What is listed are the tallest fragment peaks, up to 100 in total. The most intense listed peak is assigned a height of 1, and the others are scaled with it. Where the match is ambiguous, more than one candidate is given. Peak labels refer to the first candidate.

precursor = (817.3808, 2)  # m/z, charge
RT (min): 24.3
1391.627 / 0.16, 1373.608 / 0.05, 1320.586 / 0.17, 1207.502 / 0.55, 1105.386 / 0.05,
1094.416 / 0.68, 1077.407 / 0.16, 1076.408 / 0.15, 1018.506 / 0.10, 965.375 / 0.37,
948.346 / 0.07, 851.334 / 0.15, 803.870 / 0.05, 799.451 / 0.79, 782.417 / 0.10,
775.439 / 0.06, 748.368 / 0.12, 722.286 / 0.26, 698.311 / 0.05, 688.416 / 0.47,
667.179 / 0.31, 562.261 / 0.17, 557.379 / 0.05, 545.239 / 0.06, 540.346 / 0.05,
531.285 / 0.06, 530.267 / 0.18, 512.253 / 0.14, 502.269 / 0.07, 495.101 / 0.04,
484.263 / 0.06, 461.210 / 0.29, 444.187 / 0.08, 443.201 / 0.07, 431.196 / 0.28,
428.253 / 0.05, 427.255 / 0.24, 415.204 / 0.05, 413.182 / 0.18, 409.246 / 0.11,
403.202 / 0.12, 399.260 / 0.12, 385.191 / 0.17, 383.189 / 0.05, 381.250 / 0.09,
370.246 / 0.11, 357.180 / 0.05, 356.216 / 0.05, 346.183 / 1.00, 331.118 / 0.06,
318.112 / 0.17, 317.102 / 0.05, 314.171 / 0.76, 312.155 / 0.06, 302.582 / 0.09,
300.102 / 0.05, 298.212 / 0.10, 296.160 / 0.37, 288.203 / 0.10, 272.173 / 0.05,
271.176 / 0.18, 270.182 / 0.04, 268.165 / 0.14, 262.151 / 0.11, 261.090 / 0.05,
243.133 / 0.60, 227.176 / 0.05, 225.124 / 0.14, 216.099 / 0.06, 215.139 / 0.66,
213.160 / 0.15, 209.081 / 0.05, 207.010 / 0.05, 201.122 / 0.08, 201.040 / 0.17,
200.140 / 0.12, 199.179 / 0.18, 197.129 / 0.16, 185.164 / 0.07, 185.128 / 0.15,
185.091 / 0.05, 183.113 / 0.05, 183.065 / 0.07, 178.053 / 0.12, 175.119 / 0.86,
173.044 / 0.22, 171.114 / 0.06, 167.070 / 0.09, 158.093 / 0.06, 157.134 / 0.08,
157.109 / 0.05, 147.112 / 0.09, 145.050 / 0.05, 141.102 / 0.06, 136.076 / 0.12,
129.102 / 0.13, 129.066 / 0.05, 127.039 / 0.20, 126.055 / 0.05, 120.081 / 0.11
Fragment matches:
| m/z | ion |
|---|---|
| 157.109 | y1-H2O |
| 157.134 | int IA-CO |
| 158.093 | y1-NH3 |
| 175.119 | y1 |
| 185.128 | int IA |
| 199.179 | int LI-CO |
| 215.139 | a2 |
| 225.124 | b2-H2O |
| 227.176 | int LI |
| 243.133 | b2 |
| 296.160 | b3-H2O |
| 298.212 | int IAL |
| 314.171 | b3 |
| 346.183 | y3 |
| 356.216 | int LIE |
| 357.180 | int IEN |
| 399.260 | a4 |
| 409.246 | b4-H2O |
| 427.255 | b4 |
| 443.201 | y4-H2O |
| 444.187 | y4-NH3 |
| 461.210 | y4 |
| 562.261 | y5 |
| 722.286 | y6 |
| 851.334 | y7 |
| 948.346 | y8-NH3 |
| 965.375 | y8 |
| 1076.408 | y9-H2O |
| 1077.407 | y9-H2O M+1 |
| 1094.416 | y9 |
| 1207.502 | y10 |
| 1320.586 | y11 |
| 1373.608 | y12-H2O |
| 1391.627 | y12 |
Sequence: EIALIENEC(+57.02)TN(+0.98)GNR
Confidence in the match: very likely
PTMs: carbamidomethylation on C9 and deamidation on N11
Intensity explained: 55%
Bond coverage: 11 of 13
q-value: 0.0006
Protein: Eukaryotic translation initiation factor 3 subunit E (PF3D7_0528200, Q8I3I5)

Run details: Taxon: Plasmodium falciparum 3D7. Digestion protease: trypsin. Fragmentation by HCD; spectra measured on Q Exactive HF.